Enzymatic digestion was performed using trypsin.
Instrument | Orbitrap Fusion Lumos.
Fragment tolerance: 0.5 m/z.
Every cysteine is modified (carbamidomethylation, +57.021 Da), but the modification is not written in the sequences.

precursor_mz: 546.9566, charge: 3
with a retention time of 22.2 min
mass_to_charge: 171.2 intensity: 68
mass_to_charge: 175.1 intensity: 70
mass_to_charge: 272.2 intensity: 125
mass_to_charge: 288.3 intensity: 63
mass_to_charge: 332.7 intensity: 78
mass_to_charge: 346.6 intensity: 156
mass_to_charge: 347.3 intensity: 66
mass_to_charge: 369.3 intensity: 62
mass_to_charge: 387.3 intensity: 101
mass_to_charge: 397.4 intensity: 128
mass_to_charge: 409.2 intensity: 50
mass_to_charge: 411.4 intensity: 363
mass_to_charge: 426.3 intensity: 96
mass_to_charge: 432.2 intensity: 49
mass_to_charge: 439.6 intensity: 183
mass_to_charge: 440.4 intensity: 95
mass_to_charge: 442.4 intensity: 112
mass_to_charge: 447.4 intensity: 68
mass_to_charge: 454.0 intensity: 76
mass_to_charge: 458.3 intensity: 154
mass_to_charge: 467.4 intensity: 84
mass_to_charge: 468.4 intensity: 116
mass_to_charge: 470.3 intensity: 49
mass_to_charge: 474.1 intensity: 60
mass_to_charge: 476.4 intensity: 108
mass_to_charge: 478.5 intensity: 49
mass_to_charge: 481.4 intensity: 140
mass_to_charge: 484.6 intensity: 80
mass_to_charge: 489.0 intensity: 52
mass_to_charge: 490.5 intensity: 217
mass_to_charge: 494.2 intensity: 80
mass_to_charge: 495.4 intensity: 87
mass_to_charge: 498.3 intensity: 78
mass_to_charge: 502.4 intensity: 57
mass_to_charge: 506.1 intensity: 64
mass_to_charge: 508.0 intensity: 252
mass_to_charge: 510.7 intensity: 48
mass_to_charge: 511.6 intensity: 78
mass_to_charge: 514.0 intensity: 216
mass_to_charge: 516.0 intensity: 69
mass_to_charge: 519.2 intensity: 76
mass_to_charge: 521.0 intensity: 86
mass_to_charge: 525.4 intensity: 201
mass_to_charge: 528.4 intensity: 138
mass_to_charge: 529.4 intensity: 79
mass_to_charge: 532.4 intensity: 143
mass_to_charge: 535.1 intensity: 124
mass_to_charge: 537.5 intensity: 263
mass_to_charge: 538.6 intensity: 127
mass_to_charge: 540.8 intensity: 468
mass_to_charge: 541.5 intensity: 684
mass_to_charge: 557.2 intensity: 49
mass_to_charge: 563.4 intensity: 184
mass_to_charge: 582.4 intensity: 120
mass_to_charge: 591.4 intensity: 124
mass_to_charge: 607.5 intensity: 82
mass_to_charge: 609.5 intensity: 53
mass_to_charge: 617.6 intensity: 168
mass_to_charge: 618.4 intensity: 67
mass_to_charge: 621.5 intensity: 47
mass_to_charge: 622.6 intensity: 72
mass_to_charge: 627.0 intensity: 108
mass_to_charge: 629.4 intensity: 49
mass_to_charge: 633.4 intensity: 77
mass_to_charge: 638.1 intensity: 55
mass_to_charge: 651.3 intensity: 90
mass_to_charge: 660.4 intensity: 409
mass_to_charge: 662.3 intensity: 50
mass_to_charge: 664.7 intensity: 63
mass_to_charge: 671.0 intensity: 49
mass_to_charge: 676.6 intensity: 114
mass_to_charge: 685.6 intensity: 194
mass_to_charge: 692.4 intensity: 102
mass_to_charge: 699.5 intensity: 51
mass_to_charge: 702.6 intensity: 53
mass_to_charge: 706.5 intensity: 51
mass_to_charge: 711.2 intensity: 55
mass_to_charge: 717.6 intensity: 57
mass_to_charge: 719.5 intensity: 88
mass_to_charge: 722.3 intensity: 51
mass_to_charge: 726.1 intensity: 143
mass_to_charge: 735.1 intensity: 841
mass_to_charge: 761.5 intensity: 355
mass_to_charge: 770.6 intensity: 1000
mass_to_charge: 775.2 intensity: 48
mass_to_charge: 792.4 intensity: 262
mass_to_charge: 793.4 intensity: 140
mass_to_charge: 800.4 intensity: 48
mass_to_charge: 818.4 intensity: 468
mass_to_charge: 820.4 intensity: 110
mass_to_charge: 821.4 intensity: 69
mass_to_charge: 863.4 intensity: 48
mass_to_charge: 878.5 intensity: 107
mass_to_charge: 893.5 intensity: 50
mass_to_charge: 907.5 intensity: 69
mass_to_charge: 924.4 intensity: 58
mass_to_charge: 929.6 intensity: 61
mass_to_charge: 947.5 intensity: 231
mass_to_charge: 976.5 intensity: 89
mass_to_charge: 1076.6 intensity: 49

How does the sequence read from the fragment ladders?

At charge 3+, a precursor m/z of 546.9566 gives a neutral mass of 1637.848 Da.

Reading from the C-terminal end, the y series starts at water plus a proton (19.018):
y1 175.1: +156.1 = R
y2 288.3: +113.2 = L/I
y3 387.3: +99.0 = V
y4 458.3: +71.0 = A
y6 660.4: +202.1 = possibly A + M, or D + S, or T + T
y7 761.5: +101.1 = T
y8 818.4: +56.9 = G
y9 947.5: +129.1 = E
Interval from the last y ion to the full peptide (MH+): 691.4 = residues left unassigned

b ladder from the N-terminus, baseline proton = 1.007:
b2 171.2: +170.2 = possibly A + V, or G + L/I
b4 426.3: +255.1 = possibly R + V
b5 563.4: +137.1 = H
b6 692.4: +129.0 = E
b 878.5: +186.1 = possibly W, or A + D, or E + G, or S + V

The steps fix {170.2}{255.1}HEEGT{202.1}AVLR, where a mass stands for residues that they leave open. Leu and Ile weigh the same, so both are written L.

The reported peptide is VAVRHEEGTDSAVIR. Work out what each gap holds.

VA accounts for the 170.2 gap (calc. 170.106).
VR accounts for the 255.1 gap (calc. 255.170).
DS accounts for the 202.1 gap (calc. 202.059).
The whole peptide comes to 1637.849 Da, against 1637.848 measured.

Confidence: near certain
Fragment matches: 171.2 [b2] | 175.1 [y1] | 288.3 [y2] | 346.6 [b6++] | 369.3 [y3-H2O] | 387.3 [y3] | 411.4 [b7++] | 426.3 [b4] | 439.6 [b8++] | 458.3 [y4] | 481.4 [b9-H2O++] | 490.5 [b9++ or y13+++] | 563.4 [b5] | 582.4 [b11-H2O++] | 591.4 [b11++] | 607.5 [y11++] | 627.0 [b12++] | 660.4 [y6] | 676.6 [b13++ or y12-H2O++] | 685.6 [y12++] | 692.4 [b6] | 726.1 [y13-H2O++] | 735.1 [y13++] | 761.5 [y7] | 770.6 [y14++] | 800.4 [y8-H2O] | 818.4 [y8] | 878.5 [b8] | 947.5 [y9]